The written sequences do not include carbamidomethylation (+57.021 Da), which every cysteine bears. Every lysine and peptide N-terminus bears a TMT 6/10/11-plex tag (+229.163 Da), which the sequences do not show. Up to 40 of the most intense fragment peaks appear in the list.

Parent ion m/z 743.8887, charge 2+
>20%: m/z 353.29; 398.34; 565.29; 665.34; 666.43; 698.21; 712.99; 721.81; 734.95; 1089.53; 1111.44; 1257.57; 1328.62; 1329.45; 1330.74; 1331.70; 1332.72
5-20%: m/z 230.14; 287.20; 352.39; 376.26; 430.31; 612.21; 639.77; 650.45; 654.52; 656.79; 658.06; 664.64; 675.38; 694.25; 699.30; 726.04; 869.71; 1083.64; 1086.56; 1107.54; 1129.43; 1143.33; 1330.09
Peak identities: 287.20 (b1+), 376.26 (y1+), 430.31 (a4+), 734.95 (precursor-H2O++), 869.71 (y5+), 1086.56 (y7+), 1111.44 (b9+), 1143.33 (y8+)
Candidates, best first:
#1 GGGGCLTQEK plus a sodium ion in place of a proton (+21.982 Da), site not determined 40%
Precursor neutral mass: 1485.763 Da

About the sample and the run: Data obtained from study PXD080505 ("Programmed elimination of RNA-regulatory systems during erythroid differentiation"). Organisms in this study: Homo sapiens and Mus musculus. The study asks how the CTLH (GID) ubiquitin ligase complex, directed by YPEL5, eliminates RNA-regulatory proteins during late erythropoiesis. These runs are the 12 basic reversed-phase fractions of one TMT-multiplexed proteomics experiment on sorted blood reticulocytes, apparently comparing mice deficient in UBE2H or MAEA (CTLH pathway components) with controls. The sample: material: sorted blood reticulocytes; method: TMT multiplexed, SPS-MS3 with FAIMS; fraction: BPRP fraction 01. The protease here was trypsin. How were the ions fragmented? By CID. Expect fragment mass errors of up to 0.5 m/z.